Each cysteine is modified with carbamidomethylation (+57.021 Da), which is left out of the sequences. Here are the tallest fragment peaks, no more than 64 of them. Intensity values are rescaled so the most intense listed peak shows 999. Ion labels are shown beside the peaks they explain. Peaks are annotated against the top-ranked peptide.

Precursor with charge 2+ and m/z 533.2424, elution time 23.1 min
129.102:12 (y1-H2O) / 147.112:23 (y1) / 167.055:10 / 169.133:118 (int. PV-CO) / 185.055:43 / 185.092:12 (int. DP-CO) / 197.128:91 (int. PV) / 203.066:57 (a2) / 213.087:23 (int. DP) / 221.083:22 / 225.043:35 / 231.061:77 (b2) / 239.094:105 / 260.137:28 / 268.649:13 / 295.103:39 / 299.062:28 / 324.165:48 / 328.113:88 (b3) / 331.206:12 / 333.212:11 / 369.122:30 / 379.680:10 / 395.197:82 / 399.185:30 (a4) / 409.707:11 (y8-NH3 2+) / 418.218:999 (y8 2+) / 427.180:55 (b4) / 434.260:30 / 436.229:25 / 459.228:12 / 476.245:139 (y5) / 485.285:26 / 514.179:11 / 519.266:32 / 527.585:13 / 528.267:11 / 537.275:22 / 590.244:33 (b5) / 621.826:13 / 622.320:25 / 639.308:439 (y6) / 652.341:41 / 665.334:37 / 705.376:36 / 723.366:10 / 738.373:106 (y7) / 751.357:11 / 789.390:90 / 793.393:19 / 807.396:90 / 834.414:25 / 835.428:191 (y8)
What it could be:
1. DDPVYGNSAK: 0.99
Formula: C45H68N12O18
Theoretical neutral mass: 1064.4775 Da
Backbone bonds with an ion: 5 of 9
From protein: Cadherin-8 (CDH8, P55286)
Neutral mass: 1064.470 Da
Order not fixed by the main ion series: G6-A9

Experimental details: Biological source: Homo sapiens. These are HCD spectra.